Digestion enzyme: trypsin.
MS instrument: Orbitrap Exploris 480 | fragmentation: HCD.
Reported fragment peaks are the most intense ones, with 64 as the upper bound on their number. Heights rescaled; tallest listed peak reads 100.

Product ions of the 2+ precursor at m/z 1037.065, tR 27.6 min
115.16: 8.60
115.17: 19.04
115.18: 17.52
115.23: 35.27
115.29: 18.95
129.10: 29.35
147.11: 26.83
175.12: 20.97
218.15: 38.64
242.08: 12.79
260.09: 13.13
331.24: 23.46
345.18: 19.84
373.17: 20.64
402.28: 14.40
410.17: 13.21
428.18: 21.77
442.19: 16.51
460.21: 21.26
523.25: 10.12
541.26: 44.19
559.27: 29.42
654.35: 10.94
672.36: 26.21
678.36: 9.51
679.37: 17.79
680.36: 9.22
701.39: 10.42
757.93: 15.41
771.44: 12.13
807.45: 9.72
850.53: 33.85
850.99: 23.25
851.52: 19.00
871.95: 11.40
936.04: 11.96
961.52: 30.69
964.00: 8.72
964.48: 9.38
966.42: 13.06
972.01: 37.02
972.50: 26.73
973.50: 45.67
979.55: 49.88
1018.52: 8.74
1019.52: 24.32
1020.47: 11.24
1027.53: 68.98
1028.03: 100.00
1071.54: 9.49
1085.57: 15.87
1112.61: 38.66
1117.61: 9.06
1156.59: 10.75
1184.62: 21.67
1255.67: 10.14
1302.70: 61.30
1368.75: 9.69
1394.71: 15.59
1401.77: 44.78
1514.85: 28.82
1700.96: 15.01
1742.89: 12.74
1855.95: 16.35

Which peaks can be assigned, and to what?
147.11 y1 +K
218.15 y2 +A
331.24 y3 +L
402.28 y4 +A
679.37 y6 +NY
961.52 y10
1117.61 y11 +R
1302.70 y13 +GQ
1401.77 y14 +V
701.39 y14++
1514.85 y15 +I
757.93 y15++
807.45 y16++ +V
1700.96 y17 +S
850.99 y17++
936.04 y19++ +GI
979.55 y20++ +S
260.09 b3 +DSG
373.17 b4 +I
460.21 b5 +S
559.27 b6 +V
672.36 b7 +I
771.44 b8 +V
1112.61 b11 +GQR
1742.89 b18
871.95 b18++
1855.95 b19 +L
964.00 b20++ +A
129.10 y1-H2O
242.08 b3-H2O
442.19 b5-H2O
541.26 b6-H2O
654.35 b7-H2O
345.18 a4

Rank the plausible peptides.
#1 DSGISVIVGQRPGGANYALAK (secure, 99%)

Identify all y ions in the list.
y1, y2, y3, y4, y6, y10, y11, y13, y14, y15, y16, y17, y19 and y20.

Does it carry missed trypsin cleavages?
None.

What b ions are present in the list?
b3, b4, b5, b6, b7, b8, b11, b18, b19 and b20.

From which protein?
Ketol-acid reductoisomerase (NADP(+)) (ilvC, Q72CA6, Nitratidesulfovibrio vulgaris), residues 37 to 57.